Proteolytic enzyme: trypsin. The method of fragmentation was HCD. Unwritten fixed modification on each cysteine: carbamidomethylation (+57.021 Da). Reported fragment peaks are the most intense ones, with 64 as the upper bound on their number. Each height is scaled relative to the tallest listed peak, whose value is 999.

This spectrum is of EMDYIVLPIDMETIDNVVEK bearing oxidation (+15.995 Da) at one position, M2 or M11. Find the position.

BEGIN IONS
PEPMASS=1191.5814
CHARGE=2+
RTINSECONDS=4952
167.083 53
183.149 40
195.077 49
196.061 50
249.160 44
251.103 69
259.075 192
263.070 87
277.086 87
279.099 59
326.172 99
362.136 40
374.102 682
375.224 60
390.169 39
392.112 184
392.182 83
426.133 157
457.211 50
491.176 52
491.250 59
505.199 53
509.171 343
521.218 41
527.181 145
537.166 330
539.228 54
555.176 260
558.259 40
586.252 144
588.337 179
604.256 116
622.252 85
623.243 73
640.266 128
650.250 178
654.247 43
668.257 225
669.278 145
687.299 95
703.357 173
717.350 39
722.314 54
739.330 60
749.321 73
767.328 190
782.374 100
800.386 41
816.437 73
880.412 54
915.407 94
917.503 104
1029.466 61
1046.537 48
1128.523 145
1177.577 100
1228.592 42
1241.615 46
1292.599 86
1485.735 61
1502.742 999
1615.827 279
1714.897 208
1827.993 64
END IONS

b4 at 555.176, y13 at 1502.742 and y14 at 1615.827 will fit M2 but will not fit M11. Modification site M2, peptide EM(ox)DYIVLPIDMETIDNVVEK.

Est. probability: 99%
Marked peaks: [(375.22, "y3 +VEK"), (588.34, "y5 +NV"), (703.36, "y6 +D"), (816.44, "y7 +I"), (917.50, "y8 +T"), (1046.54, "y9 +E"), (1177.58, "y10 +M"), (1292.60, "y11 +D"), (1502.74, "y13 +PI"), (1615.83, "y14 +L"), (1714.90, "y15 +V"), (1827.99, "y16 +I"), (277.09, "b2 +EM(ox)"), (392.11, "b3 +D"), (555.18, "b4 +Y"), (668.26, "b5 +I"), (767.33, "b6 +V"), (880.41, "b7 +L"), (259.08, "b2-H2O"), (374.10, "b3-H2O"), (491.18, "b4-CH4SO"), (537.17, "b4-H2O"), (650.25, "b5-H2O"), (749.32, "b6-H2O"), (527.18, "a4"), (640.27, "a5"), (739.33, "a6"), (251.10, "internal DY-CO"), (263.07, "internal M(ox)D"), (279.10, "internal DY"), (326.17, "internal PID"), (362.14, "internal MET"), (392.18, "internal DYI"), (426.13, "internal M(ox)DY"), (457.21, "internal PIDM"), (491.25, "internal DYIV"), (586.25, "internal PIDME"), (687.30, "internal PIDMET")]